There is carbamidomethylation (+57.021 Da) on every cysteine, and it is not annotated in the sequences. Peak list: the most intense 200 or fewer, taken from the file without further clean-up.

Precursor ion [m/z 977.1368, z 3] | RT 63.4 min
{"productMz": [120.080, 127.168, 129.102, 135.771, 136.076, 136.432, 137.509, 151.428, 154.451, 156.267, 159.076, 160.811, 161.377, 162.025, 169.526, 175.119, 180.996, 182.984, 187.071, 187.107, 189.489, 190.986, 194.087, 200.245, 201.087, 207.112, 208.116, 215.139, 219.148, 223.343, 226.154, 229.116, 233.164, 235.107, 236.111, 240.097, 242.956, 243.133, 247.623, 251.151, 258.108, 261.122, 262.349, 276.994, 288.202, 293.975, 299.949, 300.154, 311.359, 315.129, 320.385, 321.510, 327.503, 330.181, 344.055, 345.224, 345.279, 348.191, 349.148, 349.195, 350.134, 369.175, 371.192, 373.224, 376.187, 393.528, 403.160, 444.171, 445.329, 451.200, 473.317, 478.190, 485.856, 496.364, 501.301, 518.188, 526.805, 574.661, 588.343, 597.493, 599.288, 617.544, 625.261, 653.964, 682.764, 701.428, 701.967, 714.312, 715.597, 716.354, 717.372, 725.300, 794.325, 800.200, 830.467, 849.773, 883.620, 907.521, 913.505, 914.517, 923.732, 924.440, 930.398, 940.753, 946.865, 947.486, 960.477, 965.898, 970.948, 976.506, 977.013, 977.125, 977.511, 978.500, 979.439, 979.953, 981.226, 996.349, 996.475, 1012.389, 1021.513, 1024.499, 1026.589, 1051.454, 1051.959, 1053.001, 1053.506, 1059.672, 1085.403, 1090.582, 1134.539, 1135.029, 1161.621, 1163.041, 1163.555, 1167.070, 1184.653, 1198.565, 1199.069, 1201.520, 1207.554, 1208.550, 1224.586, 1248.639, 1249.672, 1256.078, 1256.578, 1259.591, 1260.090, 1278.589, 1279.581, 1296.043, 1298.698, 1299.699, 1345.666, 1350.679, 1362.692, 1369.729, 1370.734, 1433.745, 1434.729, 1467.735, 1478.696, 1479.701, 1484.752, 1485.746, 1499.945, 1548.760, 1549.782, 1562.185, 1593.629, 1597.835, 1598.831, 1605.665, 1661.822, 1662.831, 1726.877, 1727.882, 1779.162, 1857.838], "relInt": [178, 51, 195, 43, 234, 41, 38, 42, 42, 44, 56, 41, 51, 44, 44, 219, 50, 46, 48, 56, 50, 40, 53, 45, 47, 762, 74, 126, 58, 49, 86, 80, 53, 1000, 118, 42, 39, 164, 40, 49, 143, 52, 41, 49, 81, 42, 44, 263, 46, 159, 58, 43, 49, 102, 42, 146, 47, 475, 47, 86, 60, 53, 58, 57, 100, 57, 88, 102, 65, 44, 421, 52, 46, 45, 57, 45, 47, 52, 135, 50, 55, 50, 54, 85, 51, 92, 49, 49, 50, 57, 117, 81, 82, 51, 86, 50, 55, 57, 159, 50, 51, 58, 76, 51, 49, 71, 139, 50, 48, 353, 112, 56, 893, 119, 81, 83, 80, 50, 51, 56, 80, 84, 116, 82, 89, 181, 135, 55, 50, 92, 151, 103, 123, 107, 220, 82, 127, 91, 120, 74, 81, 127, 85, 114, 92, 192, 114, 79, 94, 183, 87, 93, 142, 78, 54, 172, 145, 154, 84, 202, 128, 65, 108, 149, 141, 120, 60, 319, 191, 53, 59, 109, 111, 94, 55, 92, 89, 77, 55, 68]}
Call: SFLADAGYGEQELDANSALM(+15.99)ELDKGLR - confident, 99%
Modified residues: oxidation on M20; Molecular formula: C125H197N33O46S; Precursor mass error: +2.5 ppm; Explained intensity: 50%; Protein: Integrator complex subunit 7 (INTS7, Q9NVH2); Precursor neutral mass: 2928.389 Da; Stretches of unproven order: S1-F2, E10-E12, L19-M20
What each peak is:
120.080  immonium F
136.076  immonium Y
159.076  int SA
175.119  y1+
187.071  int AD
207.112  a2+
208.116  a2+ isotope
215.139  int EL-CO
229.116  int LD
235.107  b2+
236.111  b2+ isotope
240.097  int EQ-H2O
243.133  int EL
258.108  int EQ
288.202  y2+
300.154  int LAD
315.129  int GEQ
330.181  b3-H2O+
345.224  y3+
348.191  b3+
349.148  int AGYG
349.195  b3+ isotope
350.134  int YGE
371.192  int QEL
444.171  int GEQE
473.317  y4+
478.190  int YGEQ
588.343  y5+
701.428  y6+
717.372  y13++
830.467  y7+
913.505  y8-CH4SO+
960.477  y8-NH3+
977.125  p+++
1024.499  y18++
1026.589  y9-CH4SO+
1053.001  y19++
1053.506  y19++ isotope
1090.582  y9+
1134.539  y20++
1161.621  y10+
1163.041  y21++
1184.653  y11-CH4SO+
1198.565  y22++
1199.069  y22++ isotope
1248.639  y11+
1256.078  y23++
1256.578  y23++ isotope
1298.698  y12-CH4SO+
1299.699  y12-CH4SO+ isotope
1345.666  y12-NH3+
1362.692  y12+
1369.729  y13-CH4SO+
1370.734  y13-CH4SO+ isotope
1433.745  y13+
1548.760  y14+
1661.822  y15+
1662.831  y15+ isotope
1726.877  y16-CH4SO+
1727.882  y16-CH4SO+ isotope

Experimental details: Source organism: Homo sapiens. The proteins had been digested by trypsin. How were the ions fragmented? By HCD.